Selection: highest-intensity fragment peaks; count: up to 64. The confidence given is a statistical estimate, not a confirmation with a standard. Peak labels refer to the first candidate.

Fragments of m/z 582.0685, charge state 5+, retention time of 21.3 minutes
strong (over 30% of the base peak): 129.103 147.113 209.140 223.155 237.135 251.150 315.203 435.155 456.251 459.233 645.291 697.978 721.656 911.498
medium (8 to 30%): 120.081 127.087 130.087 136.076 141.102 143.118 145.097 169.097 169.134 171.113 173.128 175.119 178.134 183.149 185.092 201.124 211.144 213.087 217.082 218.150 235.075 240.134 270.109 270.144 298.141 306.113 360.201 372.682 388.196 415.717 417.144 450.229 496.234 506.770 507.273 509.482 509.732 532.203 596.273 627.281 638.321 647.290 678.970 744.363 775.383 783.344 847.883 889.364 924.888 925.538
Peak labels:
| m/z | ion |
|---|---|
| 147.113 | y1 +K |
| 218.150 | y2 +A |
| 315.203 | y3 +P |
| 638.321 | y6 +DAH |
| 775.383 | y7 +H |
| 388.196 | y7^2 |
| 496.234 | y9^2 +SE |
| 596.273 | y11^2 +AE |
| 783.344 | y15^2 |
| 678.970 | y19^3 |
| 697.978 | y20^3 +G |
| 721.656 | y21^3 +A |
| 235.075 | b2 +SM[Oxidation] |
| 306.113 | b3 +A |
| 435.155 | b4 +E |
| 532.203 | b5 +P |
| 645.291 | b6 +L |
| 744.363 | b7 +V |
| 129.103 | y1-18 |
| 130.087 | y1-17 |
| 201.124 | y2-17 |
| 417.144 | b4-18 |
| 627.281 | b6-18 |
| 270.109 | internal-GPD |
| 298.141 | internal-AEP |
Candidate: SM[Oxidation]AEPLVAGPDEKGETSAESEHDAHPAK
Match probability: 99%
Mods: oxidation on M2; Calculated mass: 2905.3036 Da; Protein's organism: Mus musculus; Measured neutral mass: 2905.306 Da; Peptide ends: one end was not made by the enzyme; Residues whose order the peaks leave open: S1-M2, P10-K13, G14-S17, A18-E19, S20-E21, D23-H25

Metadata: Sample species: Mus musculus. Recorded for this sample: material: kidney mitochondrial membranes; genotype: Ndufs4 knockout (-/-); health: Leigh syndrome model; time: age 4-5 weeks. The proteins underwent trypsin digestion. Instrument: Q Exactive HF (fragmentation by HCD).